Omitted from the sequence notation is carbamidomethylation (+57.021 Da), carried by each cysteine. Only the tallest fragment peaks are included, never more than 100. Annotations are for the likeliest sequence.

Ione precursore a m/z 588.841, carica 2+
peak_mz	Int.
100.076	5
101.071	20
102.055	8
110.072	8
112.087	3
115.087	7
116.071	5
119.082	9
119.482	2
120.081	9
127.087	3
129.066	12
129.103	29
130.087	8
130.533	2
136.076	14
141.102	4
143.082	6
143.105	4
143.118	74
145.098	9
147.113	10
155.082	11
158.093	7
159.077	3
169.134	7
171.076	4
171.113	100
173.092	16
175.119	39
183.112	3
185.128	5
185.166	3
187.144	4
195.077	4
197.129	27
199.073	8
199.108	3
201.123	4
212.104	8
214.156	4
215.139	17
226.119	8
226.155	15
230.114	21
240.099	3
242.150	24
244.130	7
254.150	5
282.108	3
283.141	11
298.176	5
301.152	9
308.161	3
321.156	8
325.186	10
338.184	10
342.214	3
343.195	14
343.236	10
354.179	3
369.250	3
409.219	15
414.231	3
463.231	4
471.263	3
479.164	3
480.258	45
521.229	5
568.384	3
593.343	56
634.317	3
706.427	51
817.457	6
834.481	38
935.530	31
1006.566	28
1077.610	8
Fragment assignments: {"175.119": "y(1) +R", "338.184": "y(2) +Y", "409.219": "y(3) +A", "480.258": "y(4) +A", "593.343": "y(5) +I", "706.427": "y(6) +L", "834.481": "y(7) +Q", "935.530": "y(8) +T", "1006.566": "y(9) +A", "1077.610": "y(10) +A", "171.113": "b(2) +VA", "242.150": "b(3) +A", "343.195": "b(4) +T", "471.263": "b(5) +Q", "158.093": "y(1)-NH3", "321.156": "y(2)-NH3", "463.231": "y(4)-NH3", "817.457": "y(7)-NH3", "325.186": "b(4)-H2O", "143.118": "a(2)", "214.156": "a(3)", "115.087": "internal-AA-CO", "143.082": "internal-AA", "145.098": "internal-AT-CO", "155.082": "internal-AT-H2O", "173.092": "internal-AT", "185.128": "internal-IA", "212.104": "internal-TQ-H2O", "226.119": "internal-AAT-H2O", "230.114": "internal-TQ", "244.130": "internal-AAT", "283.141": "internal-ATQ-H2O", "301.152": "internal-ATQ", "369.250": "internal-LIAA", "101.071": "imm(Q)", "112.087": "imm(R-NH3)", "136.076": "imm(Y)"}
Sequence: VAATQLIAAYR, probability 0.99
PTMs: none
Explained intensity: 73%
Bonds covered: 10 of 10
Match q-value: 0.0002
From protein: 2-oxoglutarate dehydrogenase E1 component (odhA, Q59106)
Stretches of unproven order: none

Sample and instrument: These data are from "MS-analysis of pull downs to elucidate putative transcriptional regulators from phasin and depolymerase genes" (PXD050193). Species sampled: Cupriavidus necator H16. Recorded for this sample: strain: Re2058/pCB113 (derived from H16); material: promoter pull-down eluate from crude protein extract; medium: mineral salts medium with canola oil and urea; treatment: promoter DNA pull-down. Protease used: trypsin. What were the spectra measured on? Q Exactive HF. Fragment peaks have been charge-reduced to 1+ wherever their charge could be determined.